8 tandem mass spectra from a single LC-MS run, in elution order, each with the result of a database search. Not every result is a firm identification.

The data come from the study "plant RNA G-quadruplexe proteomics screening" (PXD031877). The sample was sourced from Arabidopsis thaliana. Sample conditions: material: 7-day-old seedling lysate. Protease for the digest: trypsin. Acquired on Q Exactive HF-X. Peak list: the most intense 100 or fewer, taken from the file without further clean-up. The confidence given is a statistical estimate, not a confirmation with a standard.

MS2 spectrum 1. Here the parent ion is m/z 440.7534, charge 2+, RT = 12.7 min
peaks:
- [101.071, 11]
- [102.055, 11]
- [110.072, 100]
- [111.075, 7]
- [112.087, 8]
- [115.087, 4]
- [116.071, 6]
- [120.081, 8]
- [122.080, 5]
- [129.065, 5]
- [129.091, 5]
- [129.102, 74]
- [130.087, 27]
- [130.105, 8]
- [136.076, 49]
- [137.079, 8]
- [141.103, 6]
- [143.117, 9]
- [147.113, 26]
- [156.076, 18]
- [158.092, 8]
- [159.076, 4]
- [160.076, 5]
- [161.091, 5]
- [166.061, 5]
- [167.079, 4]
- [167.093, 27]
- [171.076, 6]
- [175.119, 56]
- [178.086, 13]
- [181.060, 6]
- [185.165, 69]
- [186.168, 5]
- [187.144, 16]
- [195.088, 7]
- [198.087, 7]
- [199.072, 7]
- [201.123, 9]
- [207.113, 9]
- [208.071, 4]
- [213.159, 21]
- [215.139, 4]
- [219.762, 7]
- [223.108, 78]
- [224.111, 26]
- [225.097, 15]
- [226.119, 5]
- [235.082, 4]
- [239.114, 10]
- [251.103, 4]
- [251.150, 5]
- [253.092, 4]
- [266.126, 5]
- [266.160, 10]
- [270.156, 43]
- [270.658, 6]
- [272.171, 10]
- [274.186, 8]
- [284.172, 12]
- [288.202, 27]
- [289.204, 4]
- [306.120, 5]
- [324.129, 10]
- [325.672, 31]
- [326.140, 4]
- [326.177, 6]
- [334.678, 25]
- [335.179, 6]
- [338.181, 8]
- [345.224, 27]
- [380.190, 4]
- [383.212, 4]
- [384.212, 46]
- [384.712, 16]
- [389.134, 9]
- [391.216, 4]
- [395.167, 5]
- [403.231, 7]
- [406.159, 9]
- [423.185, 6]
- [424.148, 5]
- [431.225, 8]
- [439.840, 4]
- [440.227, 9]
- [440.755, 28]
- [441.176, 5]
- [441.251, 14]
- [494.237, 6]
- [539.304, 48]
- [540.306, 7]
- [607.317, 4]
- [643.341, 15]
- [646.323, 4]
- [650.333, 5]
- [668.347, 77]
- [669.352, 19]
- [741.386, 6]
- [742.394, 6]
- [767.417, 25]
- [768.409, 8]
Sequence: IVEH[+57.0215]AVR (moderate, 75%) / anything else (very low, 25%)
Precursor neutral mass: 879.492 Da
Explained peaks: 110.072 imm H, 668.347 y5, 185.165 a2, 175.119 y1, 539.304 y4, 384.212 y6^2, 270.156 y4^2, 325.672 y5-18^2, 440.755 precursor^2, 345.224 y3, 767.417 y6, 334.678 y5^2, 213.159 b2, 669.352 y5+i, 384.712 y6^2+i, 102.055 imm E, 324.129 int. EH[+57.0215], 158.092 y1-17, 112.087 imm R-17, 274.186 y2, 111.075 imm H+i, 540.306 y4+i, 335.179 y5^2+i, 270.658 y4^2+i, 494.237 int. VEH[+57.0215]A, 326.177 y5-18^2+i, 650.333 y5-18, 186.168 a2+i, 266.126 int. H[+57.0215]A, 306.120 int. EH[+57.0215]-18, 395.167 int. EH[+57.0215]A, 607.317 b5

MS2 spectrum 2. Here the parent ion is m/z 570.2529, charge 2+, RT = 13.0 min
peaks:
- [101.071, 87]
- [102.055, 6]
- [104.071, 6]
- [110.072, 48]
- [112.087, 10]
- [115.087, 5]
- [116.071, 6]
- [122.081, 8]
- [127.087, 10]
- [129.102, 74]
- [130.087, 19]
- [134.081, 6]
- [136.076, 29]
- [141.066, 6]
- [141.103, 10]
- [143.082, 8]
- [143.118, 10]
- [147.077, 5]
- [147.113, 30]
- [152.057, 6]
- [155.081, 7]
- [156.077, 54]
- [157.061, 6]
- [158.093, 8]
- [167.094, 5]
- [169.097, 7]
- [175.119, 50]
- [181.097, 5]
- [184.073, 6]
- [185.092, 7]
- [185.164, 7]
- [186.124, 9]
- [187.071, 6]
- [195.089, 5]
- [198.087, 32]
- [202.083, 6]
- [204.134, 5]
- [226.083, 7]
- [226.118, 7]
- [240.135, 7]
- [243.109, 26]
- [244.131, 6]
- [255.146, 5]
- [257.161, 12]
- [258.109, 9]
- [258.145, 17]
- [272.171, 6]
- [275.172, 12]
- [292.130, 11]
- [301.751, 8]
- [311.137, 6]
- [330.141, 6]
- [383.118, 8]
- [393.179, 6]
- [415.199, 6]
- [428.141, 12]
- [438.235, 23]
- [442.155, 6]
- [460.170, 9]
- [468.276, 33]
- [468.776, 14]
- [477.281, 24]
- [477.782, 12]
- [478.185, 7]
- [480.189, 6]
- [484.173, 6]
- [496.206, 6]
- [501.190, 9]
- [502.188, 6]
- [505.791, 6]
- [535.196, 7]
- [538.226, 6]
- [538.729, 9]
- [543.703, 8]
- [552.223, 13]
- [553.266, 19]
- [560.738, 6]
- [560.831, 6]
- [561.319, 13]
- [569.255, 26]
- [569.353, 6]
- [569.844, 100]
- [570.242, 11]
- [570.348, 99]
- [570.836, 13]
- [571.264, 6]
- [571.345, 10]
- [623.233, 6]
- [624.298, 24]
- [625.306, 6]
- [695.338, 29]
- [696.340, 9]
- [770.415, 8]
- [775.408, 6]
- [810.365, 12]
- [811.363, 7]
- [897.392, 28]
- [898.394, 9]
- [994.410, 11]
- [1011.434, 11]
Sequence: [+57.0215]-ANSDAADYQK (high, 85%) / anything else (very low, 15%)
Mass error: +1.9 ppm
Matched intensity: 36%
Precursor neutral mass: 1138.491 Da
Residues whose order the peaks leave open: none
Explained peaks: 101.071 a1, 129.102 y1-18, 147.113 y1, 136.076 imm Y, 695.338 y6, 897.392 y8, 243.109 b2, 624.298 y5, 438.235 y3, 553.266 y4, 130.087 y1-17, 258.145 y2-17, 275.172 y2, 810.365 y7, 257.161 y2-18, 428.141 b4-17, 994.410 y9-17, 1011.434 y9, 258.109 int. DAA, 696.340 y6+i, 898.394 y8+i, 226.083 b2-17, 811.363 y7+i, 330.141 b3, 625.306 y5+i

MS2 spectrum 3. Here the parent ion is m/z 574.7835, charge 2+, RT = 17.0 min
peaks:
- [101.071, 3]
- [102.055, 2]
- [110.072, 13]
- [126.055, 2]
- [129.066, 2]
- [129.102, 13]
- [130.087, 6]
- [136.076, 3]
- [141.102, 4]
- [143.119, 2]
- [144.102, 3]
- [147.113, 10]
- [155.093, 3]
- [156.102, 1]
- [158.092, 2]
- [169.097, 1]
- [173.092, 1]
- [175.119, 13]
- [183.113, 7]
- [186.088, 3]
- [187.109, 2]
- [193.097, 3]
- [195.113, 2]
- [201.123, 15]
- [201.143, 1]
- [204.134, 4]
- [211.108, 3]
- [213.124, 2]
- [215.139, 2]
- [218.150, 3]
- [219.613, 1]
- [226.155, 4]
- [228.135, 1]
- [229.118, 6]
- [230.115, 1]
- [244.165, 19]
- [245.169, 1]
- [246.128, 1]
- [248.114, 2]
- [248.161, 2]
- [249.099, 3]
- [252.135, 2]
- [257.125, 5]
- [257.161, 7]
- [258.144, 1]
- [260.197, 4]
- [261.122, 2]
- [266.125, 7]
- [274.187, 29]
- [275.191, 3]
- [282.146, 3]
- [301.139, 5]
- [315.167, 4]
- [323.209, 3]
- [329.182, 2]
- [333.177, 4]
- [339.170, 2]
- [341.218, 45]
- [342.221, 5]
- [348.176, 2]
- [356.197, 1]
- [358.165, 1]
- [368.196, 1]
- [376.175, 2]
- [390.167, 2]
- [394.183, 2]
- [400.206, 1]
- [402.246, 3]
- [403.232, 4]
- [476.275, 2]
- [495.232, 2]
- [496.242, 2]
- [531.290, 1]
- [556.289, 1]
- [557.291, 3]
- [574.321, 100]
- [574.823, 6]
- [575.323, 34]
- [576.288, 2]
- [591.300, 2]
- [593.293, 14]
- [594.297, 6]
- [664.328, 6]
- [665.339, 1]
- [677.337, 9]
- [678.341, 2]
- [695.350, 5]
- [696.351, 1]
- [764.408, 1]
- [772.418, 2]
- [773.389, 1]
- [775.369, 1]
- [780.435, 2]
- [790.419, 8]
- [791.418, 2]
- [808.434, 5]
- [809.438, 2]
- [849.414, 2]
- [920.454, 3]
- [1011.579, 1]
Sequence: EVAGQAPYE[+57.0215]K (moderate, 75%) / anything else (very low, 25%)
Precursor neutral mass: 1147.552 Da
Explained peaks: 201.123 a2, 593.293 y4, 129.102 y1-18, 147.113 y1, 594.297 y4+i, 130.087 y1-17, 229.118 b2, 664.328 y5, 257.125 int. AGQ, 333.177 y2, 315.167 y2-18, 920.454 y8, 136.076 imm Y, 282.146 b3-18, 211.108 b2-18, 101.071 imm Q, 496.242 y3, 849.414 y7, 339.170 b4-18, 102.055 a1, 775.369 y6-17, 228.135 int. VAG

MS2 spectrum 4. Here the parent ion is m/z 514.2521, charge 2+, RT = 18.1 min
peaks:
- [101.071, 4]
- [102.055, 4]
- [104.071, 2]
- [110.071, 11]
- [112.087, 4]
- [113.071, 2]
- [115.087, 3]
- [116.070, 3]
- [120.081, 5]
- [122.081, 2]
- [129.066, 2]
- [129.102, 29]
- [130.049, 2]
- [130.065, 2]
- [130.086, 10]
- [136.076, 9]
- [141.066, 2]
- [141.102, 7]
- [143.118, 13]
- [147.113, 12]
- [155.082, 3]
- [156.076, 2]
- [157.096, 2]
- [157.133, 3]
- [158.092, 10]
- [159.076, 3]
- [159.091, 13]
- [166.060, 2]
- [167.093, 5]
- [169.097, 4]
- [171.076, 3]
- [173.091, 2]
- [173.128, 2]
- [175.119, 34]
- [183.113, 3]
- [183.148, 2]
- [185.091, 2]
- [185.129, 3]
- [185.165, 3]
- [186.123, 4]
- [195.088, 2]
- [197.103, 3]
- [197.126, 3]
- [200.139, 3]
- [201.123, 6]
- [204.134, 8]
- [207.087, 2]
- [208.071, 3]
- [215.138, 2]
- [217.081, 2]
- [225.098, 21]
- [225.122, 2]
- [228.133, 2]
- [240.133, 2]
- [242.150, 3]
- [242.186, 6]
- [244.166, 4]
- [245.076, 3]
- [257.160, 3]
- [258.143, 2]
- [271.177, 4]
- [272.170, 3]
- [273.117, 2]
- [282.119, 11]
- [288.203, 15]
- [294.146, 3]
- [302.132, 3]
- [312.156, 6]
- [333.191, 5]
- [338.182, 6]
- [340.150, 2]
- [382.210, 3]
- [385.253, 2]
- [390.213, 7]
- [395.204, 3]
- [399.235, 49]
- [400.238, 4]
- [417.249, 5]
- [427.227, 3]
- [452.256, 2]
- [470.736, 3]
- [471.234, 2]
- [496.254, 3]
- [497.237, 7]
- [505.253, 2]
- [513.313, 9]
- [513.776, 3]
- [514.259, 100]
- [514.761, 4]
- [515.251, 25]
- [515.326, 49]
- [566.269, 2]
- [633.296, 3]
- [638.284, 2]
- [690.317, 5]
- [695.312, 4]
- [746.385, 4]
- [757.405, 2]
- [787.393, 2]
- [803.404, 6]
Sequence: SHLGNE[+57.0215]WK (moderate, 65%) / anything else (very low, 35%)
Precursor neutral mass: 1026.490 Da
Explained peaks: 129.102 y1-18, 225.098 b2, 159.091 imm W, 147.113 y1, 110.071 imm H, 130.086 y1-17, 803.404 y6, 338.182 b3, 690.317 y5, 333.191 y2, 695.312 b6, 470.736 y7^2, 395.204 b4, 197.103 a2, 633.296 y4, 207.087 b2-18, 471.234 y7^2+i

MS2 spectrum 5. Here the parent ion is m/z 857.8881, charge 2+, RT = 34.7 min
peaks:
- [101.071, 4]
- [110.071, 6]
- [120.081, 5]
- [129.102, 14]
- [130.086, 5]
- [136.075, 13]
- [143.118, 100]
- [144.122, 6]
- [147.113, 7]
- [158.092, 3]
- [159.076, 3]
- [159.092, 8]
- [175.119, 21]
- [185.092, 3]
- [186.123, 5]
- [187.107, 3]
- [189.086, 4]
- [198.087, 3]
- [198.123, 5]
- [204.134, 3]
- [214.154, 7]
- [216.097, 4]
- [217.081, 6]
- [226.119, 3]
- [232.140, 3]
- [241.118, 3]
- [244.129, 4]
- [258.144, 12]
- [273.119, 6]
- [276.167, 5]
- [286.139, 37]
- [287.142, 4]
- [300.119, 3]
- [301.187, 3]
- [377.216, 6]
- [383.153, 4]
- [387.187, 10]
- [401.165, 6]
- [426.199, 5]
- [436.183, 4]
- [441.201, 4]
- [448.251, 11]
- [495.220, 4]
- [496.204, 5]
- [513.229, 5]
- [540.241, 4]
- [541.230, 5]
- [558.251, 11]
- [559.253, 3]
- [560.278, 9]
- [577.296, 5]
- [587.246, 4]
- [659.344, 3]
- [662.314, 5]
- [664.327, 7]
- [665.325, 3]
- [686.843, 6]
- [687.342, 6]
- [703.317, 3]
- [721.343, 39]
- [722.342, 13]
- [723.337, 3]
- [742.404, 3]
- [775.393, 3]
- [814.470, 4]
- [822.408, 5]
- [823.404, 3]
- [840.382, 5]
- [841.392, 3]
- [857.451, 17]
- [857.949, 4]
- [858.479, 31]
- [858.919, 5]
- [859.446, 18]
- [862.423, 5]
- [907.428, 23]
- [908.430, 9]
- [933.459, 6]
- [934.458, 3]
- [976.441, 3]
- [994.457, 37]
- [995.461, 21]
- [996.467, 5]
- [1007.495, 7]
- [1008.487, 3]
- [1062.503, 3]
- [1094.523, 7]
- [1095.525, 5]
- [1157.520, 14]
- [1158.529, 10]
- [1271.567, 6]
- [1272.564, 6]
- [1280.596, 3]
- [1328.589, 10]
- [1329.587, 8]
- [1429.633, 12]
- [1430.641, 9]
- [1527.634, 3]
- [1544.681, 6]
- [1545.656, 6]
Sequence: [+57.0215]-LDTGNYSWGSEATTR (low, 55%) / LD[+57.0215]TGNYSWGSEATTR (very low, 5%) / anything else (low, 40%)
Precursor neutral mass: 1713.762 Da
Explained peaks for the leading candidate: 143.118 a1, 721.343 y7, 994.457 y9, 286.139 b2, 907.428 y8, 995.461 y9+i, 175.119 y1, 1157.520 y10, 136.075 imm Y, 722.342 y7+i, 258.144 a2, 1429.633 y13, 448.251 y4, 558.251 b5, 387.187 b3, 1328.589 y12, 1158.529 y10+i, 908.430 y8+i, 1430.641 y13+i, 1329.587 y12+i, 159.092 imm W, 664.327 y6, 144.122 a1+i, 217.081 int. DT, 273.119 int. TGN, 377.216 y3, 1271.567 y11, 1272.564 y11+i, 276.167 y2, 426.199 b4-18, 541.230 b5-17, 577.296 y5, 996.467 y9+2i, 189.086 int. DT-28, 287.142 b2+i, 540.241 b5-18, 436.183 int. TGNY, 665.325 y6+i, 159.076 int. TG, 1527.634 y14-17, 976.441 y9-18, 559.253 b5+i, 158.092 y1-17

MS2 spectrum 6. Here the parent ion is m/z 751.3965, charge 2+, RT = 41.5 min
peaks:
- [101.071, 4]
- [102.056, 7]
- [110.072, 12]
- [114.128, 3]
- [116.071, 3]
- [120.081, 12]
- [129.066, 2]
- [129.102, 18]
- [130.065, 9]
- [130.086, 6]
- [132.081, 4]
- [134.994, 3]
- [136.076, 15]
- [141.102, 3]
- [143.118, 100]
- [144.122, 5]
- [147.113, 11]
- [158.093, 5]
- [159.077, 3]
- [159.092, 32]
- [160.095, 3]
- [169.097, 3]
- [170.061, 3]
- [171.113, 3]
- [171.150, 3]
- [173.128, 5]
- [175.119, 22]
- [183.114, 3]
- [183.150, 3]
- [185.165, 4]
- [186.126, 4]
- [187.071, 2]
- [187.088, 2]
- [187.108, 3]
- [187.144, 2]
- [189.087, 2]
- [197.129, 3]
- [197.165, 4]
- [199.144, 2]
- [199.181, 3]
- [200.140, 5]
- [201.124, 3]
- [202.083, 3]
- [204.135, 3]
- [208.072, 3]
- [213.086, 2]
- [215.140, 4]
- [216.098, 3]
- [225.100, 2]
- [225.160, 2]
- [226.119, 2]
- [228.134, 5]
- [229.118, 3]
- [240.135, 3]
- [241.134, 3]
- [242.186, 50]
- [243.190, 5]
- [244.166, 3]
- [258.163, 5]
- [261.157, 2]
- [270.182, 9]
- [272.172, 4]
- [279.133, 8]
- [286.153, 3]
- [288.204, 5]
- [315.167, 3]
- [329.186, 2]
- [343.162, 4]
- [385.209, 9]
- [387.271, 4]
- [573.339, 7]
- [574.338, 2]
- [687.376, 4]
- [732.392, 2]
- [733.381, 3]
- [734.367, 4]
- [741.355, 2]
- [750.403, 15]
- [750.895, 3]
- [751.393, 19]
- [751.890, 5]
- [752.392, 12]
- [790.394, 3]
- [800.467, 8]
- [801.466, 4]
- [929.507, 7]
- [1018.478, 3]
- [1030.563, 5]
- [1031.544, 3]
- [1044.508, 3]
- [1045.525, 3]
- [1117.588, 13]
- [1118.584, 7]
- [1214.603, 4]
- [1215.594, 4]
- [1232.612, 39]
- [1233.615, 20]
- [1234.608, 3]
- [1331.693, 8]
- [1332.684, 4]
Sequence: [+57.0215]-IVDSTENLGEVLR (high, 85%) / anything else (very low, 15%)
Mass error: +0.0 ppm
Matched intensity: 53%
Precursor neutral mass: 1500.778 Da
Residues whose order the peaks leave open: N7-L8, G9-E10
Explained peaks: 143.118 a1, 242.186 a2, 1232.612 y11, 175.119 y1, 1233.615 y11+i, 1117.588 y10, 270.182 b2, 385.209 b3, 800.467 y7, 1331.693 y12, 1118.584 y10+i, 929.507 y8, 573.339 y5, 102.056 imm E, 243.190 a2+i, 200.140 int. NL-28, 144.122 a1+i, 228.134 int. NL, 1030.563 y9, 288.204 y2, 158.093 y1-17, 1215.594 y11-17, 387.271 y3, 1214.603 b11, 801.466 y7+i, 1234.608 y11+2i, 201.124 int. EV-28, 171.113 b1, 229.118 int. EV, 159.077 int. GE-28, 189.087 int. ST, 574.338 y5+i, 187.071 int. GE

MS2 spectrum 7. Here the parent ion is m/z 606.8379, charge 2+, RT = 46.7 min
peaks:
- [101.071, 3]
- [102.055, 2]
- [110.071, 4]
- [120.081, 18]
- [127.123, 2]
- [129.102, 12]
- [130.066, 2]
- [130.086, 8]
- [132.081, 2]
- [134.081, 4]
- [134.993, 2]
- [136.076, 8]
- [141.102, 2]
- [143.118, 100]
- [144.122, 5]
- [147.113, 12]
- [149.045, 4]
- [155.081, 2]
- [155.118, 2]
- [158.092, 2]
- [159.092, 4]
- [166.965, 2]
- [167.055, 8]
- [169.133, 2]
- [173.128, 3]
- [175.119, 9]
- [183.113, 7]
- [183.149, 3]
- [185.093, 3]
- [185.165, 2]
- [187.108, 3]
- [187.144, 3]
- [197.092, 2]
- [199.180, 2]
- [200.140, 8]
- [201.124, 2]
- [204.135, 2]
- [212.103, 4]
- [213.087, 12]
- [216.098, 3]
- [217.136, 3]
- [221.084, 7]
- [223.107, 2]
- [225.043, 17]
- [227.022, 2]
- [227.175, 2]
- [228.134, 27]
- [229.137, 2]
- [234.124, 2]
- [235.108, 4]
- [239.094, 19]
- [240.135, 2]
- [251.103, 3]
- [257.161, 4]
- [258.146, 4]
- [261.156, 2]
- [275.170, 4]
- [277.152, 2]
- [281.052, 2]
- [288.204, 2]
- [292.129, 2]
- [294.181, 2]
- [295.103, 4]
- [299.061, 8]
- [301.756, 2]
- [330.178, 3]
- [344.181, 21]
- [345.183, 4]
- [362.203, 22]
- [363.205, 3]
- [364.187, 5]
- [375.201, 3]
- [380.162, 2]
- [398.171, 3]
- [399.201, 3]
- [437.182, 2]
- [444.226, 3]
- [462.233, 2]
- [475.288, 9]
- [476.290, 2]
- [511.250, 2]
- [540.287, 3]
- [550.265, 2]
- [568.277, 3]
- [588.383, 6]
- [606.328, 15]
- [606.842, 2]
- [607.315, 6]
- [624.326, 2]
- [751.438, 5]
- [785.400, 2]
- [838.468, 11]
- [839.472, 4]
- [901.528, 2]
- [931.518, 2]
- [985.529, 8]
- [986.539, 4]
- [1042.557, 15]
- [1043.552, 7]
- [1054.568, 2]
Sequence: [+57.0215]-IGFSYLISQK (high, 85%) / anything else (very low, 15%)
Mass error: +5.1 ppm
Matched intensity: 59%
Precursor neutral mass: 1211.661 Da
Residues whose order the peaks leave open: Y5-L6
Explained peaks: 143.118 a1, 228.134 b2, 362.203 y3, 120.081 imm F, 1042.557 y9, 129.102 y1-18, 147.113 y1, 838.468 y7, 475.288 y4, 136.076 imm Y, 200.140 a2, 985.529 y8, 130.086 y1-17, 183.113 int. IS-18, 1043.552 y9+i, 144.122 a1+i, 751.438 y6, 364.187 int. SYL, 839.472 y7+i, 258.146 y2-17, 235.108 int. FS, 986.539 y8+i, 257.161 y2-18, 275.170 y2, 216.098 int. SQ, 375.201 b3, 101.071 imm Q, 363.205 y3+i, 444.226 b4-18, 251.103 int. SY, 398.171 int. FSY, 173.128 int. IS-28, 227.175 int. LI, 201.124 int. IS, 292.129 int. GFS, 380.162 int. FSY-18, 462.233 b4, 277.152 int. YL, 199.180 int. LI-28, 476.290 y4+i, 229.137 b2+i, 223.107 int. SY-28

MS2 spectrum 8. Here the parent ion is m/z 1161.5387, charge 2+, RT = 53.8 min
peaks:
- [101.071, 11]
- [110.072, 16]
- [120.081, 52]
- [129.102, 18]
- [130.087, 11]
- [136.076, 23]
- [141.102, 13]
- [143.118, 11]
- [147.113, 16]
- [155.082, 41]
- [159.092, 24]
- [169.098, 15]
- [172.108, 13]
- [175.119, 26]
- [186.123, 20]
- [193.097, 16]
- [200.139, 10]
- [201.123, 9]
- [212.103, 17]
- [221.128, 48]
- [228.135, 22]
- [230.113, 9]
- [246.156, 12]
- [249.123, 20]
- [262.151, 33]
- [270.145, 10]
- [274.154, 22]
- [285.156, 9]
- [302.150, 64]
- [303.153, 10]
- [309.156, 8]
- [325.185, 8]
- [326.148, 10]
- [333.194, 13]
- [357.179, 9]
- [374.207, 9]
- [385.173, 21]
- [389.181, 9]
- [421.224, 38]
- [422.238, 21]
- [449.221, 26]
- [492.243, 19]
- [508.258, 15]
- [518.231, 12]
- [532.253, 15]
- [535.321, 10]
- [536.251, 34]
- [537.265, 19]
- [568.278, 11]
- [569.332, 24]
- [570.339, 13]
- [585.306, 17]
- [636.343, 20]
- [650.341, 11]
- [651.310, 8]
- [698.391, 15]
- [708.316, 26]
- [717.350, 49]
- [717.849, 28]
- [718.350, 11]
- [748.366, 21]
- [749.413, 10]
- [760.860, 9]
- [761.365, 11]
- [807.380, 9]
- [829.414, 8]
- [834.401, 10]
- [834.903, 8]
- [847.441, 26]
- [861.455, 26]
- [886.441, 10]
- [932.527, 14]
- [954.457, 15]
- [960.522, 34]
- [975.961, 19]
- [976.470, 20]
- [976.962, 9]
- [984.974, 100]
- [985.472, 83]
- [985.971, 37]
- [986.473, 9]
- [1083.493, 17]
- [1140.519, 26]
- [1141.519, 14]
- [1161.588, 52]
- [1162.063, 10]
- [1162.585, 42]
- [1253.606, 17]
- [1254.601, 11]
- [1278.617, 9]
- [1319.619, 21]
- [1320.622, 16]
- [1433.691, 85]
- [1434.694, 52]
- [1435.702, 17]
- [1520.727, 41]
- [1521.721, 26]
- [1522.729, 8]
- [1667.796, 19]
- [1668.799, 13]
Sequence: LIDC[+57.0215]PYPC[+57.0215]DRSC[+57.0215]HNLVFR (very low, 35%) / anything else (moderate, 65%)
Precursor neutral mass: 2321.063 Da
Explained peaks: 120.081 imm F, 175.119 y1, 136.076 imm Y, 110.072 imm H